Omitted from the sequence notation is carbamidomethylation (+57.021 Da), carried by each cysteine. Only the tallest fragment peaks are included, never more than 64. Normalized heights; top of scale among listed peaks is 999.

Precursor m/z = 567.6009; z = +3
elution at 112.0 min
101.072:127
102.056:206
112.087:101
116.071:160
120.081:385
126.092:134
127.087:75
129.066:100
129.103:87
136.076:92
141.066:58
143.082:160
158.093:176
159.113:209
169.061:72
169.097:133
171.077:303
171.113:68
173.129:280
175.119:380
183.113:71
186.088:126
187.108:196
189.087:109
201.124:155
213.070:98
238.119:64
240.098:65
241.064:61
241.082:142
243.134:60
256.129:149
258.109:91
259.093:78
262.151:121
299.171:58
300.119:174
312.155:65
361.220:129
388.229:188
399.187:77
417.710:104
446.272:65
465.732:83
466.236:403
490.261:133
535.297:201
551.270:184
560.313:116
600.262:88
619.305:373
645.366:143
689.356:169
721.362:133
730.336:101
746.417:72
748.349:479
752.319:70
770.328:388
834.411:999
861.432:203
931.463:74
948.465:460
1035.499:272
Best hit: IGQEGDP(ox)GPP(ox)GEFGVGR
Certainty: moderate
Ions assigned: 101.072 immonium Q, 102.056 immonium E, 112.087 immonium R-NH3, 120.081 immonium F, 158.093 y1-NH3, 171.113 b2, 175.119 y1, 299.171 b3, 300.119 int P(ox)GE, 388.229 y4, 417.710 y8^2+, 466.236 y9^2+, 535.297 y5, 551.270 y11^2+, 600.262 b6, 721.362 y7, 752.319 b8-H2O, 770.328 b8, 834.411 y8, 931.463 y9

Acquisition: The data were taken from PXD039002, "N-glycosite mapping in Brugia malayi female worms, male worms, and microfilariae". In terms of species, the sample is from Brugia malayi. Experimental condition: material: whole worms; time: adult male; treatment: PNGase F deglycosylation in 18O water; extract: total tryptic peptides (no enrichment). The digestion used trypsin. The spectra were recorded on Q Exactive.